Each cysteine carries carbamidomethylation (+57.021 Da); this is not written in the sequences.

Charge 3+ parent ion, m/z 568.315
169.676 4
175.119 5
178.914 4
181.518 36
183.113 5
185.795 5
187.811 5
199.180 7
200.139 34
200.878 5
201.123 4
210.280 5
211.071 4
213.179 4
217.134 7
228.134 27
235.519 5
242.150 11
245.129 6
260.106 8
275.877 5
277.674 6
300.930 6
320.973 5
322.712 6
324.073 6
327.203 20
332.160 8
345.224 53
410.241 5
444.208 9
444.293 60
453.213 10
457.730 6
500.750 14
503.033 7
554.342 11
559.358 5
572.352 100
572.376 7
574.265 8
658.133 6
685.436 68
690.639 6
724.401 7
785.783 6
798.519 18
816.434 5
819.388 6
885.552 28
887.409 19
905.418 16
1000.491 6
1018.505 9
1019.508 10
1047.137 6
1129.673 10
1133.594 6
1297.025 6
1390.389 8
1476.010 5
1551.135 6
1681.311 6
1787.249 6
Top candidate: NLVCSPFSLLQVGLR
Probability correct: 0.99
Runners-up: none in contention
Modified residues: only the fixed ones; Formula: C76H127N21O21S; Matched intensity: 66%; Backbone bonds with an ion: 10 of 14; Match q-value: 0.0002; Species: Chlamydomonas reinhardtii; Measured neutral mass: 1701.923 Da; Stretches of unproven order: N1-L2, C4-S5, P6-F7, G13-L14
Labelled peaks: 175.119 is y1+, 345.224 is y3+, 444.293 is y4+, 572.352 is y5+, 685.436 is y6+, 798.519 is y7+, 885.552 is y8+, 1129.673 is y10+, 228.134 is b2+, 327.203 is b3+, 574.265 is b5+, 905.418 is b8+, 1018.505 is b9+, 887.409 is b8-H2O+, 1000.491 is b9-H2O+, 200.139 is a2+, 183.113 is internal SL-H2O, 201.123 is internal SL, 217.134 is internal PF-CO, 242.150 is internal LQ, 245.129 is internal PF, 260.106 is internal VC, 332.160 is internal SPF, 1019.508 is b9+ M+1

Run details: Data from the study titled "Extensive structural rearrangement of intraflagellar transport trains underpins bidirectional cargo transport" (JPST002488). The sample under study is from Chlamydomonas reinhardtii. Recorded for this sample: strain: CC-4422 (dhc1b-3, mt+); genotype: dhc1b-3 temperature-sensitive dynein-2 heavy chain mutant; material: cilia; treatment: 34 °C for 10 hours, in situ DSSO cross-linking; medium: Tris-acetate-phosphate (TAP); extract: DSSO cross-linked peptides, size exclusion chromatography fraction; fraction: SEC C4. Proteins were proteolysed with trypsin. Instrument: Orbitrap Eclipse.